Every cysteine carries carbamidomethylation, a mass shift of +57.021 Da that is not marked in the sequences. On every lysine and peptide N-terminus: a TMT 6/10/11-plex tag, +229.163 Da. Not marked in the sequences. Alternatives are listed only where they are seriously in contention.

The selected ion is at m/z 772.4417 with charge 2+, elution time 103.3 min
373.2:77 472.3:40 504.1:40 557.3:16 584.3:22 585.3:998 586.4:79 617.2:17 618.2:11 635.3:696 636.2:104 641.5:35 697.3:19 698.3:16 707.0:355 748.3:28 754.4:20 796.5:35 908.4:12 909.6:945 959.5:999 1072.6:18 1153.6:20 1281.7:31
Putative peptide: ELIPNIPFQML
Confidence: 0.99
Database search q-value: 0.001 | Organism: Homo sapiens | Specificity: one end was not made by the enzyme | Order not fixed by the main ion series: E1-L2, P4-N5, P7-F8, M10-L11
Matched peaks: 373.2 [y_3-H2O], 472.3 [b_2], 557.3 [a_3], 585.3 [b_3], 586.4 [b_3 iso1], 635.3 [y_5], 636.2 [y_5 iso1], 748.3 [y_6], 796.5 [b_5], 909.6 [b_6], 959.5 [y_8], 1072.6 [y_9], 1153.6 [b_8], 1281.7 [b_9]

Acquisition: In terms of species, the sample is from Homo sapiens. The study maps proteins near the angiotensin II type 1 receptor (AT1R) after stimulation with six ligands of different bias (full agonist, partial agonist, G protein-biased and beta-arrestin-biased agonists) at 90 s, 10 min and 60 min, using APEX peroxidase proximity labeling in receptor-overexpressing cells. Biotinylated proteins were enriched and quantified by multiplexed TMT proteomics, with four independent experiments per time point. Recorded for this sample: material: cells (streptavidin-enriched proximity-labeled proteins); genotype: doxycycline-inducible AT1R-APEX overexpression; extract: biotin-streptavidin enrichment; method: TMT multiplexed labeling, Orbitrap. Proteins were proteolysed with trypsin. These are CID spectra. Expect fragment mass errors of up to 0.5 m/z.